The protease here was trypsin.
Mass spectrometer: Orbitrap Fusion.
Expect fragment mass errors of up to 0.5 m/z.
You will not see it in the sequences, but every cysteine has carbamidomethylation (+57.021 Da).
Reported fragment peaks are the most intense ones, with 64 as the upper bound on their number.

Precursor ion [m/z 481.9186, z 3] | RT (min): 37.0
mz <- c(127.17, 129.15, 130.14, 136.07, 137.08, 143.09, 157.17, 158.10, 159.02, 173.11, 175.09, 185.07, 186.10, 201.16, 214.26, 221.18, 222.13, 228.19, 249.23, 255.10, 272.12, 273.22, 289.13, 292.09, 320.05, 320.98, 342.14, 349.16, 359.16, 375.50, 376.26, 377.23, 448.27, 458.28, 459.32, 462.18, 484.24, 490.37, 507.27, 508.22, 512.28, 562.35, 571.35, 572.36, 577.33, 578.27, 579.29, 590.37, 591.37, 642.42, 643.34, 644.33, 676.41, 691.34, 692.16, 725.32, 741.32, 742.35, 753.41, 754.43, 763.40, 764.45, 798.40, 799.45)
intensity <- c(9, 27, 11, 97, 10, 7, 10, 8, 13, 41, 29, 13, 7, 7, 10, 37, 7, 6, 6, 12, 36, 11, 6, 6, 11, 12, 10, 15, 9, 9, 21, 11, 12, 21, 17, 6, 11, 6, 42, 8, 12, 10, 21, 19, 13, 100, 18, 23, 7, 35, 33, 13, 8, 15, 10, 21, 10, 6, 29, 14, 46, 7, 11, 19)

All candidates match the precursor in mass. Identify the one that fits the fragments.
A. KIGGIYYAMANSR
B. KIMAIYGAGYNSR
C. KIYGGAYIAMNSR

C: KIYGGAYIAMNSR.

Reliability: 0.99
Annotation:
136.07 imm. Y
157.17 y1-H2O
175.09 y1
214.26 a2
359.16 y3-NH3
376.26 y3
462.18 b4
507.27 y4
508.22 y4 iso1
578.27 y5
579.29 y5 iso1
590.37 b6
591.37 b6 iso1
691.34 y6
753.41 b7
754.43 b7 iso1